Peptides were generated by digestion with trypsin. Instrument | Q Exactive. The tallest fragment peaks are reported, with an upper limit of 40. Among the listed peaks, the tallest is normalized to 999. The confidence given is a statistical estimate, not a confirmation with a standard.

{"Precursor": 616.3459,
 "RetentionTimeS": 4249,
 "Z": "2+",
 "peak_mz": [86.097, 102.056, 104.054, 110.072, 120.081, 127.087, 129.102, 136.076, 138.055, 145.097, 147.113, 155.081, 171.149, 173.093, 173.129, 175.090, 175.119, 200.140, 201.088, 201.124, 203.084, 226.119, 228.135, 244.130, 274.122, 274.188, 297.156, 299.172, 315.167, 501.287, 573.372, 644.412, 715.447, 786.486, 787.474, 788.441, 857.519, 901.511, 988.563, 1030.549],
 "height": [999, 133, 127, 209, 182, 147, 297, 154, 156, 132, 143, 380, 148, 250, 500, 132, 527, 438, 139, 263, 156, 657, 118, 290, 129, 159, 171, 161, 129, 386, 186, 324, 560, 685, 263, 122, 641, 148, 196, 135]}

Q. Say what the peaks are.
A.
175.119,y(1) +R
573.372,y(5)
644.412,y(6) +A
715.447,y(7) +A
786.486,y(8) +A
857.519,y(9) +A
988.563,y(10) +M
173.093,b(2) +AT
244.130,b(3) +A
155.081,b(2)-H2O
226.119,b(3)-H2O
145.097,a(2)
175.090,int AM-CO
203.084,int AM
274.122,int AMA
86.097,imm L/I
104.054,imm M

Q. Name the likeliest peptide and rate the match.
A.
1) ATAMAAAALTLAR: very high

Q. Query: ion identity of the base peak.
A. The peak at m/z 86.097 is assigned to imm L/I, which represents the immonium ion of leucine or isoleucine.

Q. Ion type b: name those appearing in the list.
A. b2 and b3.